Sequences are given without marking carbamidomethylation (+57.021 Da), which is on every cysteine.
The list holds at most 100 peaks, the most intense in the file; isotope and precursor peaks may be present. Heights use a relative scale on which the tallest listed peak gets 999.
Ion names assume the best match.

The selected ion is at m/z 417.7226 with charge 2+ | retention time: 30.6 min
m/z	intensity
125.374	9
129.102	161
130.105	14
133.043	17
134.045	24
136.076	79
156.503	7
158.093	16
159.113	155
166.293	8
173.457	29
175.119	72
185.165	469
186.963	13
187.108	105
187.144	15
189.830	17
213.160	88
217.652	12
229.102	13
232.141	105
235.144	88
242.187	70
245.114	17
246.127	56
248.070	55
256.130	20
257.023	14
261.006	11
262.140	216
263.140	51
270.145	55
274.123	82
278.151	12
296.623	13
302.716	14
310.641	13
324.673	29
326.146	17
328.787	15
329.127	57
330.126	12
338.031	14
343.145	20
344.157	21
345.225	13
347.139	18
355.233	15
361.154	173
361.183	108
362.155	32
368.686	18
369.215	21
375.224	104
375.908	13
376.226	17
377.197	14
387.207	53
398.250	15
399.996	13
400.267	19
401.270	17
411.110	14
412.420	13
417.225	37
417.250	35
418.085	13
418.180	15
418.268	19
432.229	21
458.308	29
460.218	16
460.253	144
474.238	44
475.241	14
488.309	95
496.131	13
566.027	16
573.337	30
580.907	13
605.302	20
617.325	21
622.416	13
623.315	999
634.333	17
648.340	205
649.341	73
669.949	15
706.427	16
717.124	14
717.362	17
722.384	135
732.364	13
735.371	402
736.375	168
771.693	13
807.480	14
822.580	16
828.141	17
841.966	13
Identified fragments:
- 134.045: y1 +D
- 262.140: y2 +K
- 375.224: y3 +L
- 488.309: y4 +L
- 648.340: y5 +C
- 324.673: y5++
- 735.371: y6 +S
- 187.108: b2 +VS
- 347.139: b3 +C
- 460.218: b4 +L
- 245.114: y2-NH3
- 717.362: y6-H2O
- 329.127: b3-H2O
- 159.113: a2
- 432.229: a4
- 343.145: int(SCL-H2O)
- 361.154: int(SCL)
- 387.207: int(CLL)
- 474.238: int(SCLL)
- 133.043: imm. C(cam)
- 362.155: int(SCL) isotope
- 475.241: int(SCLL) isotope
- 649.341: y5 isotope
- 736.375: y6 isotope
Putative peptide: VSCLLKD - 0.99
Mods: only the fixed ones
Elemental formula: C35H63N9O12S
Theoretical neutral mass: 833.4317 Da
From protein: Peptidase, M16 family (cbdbA1394, A0A916KNB5)
Protein positions: 413-419
Organism: Dehalococcoides mccartyi
Probably co-isolated: LVYVEGR [z=2] - y1 175.119, b2 213.160, y2 232.141, y3 361.183, b3 376.226, y4 460.253, y5 623.315, y6 722.384

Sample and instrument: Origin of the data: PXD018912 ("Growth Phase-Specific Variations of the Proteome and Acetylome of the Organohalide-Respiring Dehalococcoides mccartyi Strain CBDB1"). Sample: Dehalococcoides mccartyi CBDB1. Urea lysis with freeze/thaw and sonication, DTT/IAA, trypsin digestion, C18 desalting; acetyl-lysine peptides enriched with PTMScan antibody beads; nanoLC C18 100 min gradient, Orbitrap Fusion or Q Exactive HF, HCD data-dependent acquisition. The sample: strain: CBDB1; material: cells; medium: carbonate-buffered synthetic medium with acetate, hydrogen and 1,2,3-trichlorobenzene. Digestion protease: trypsin.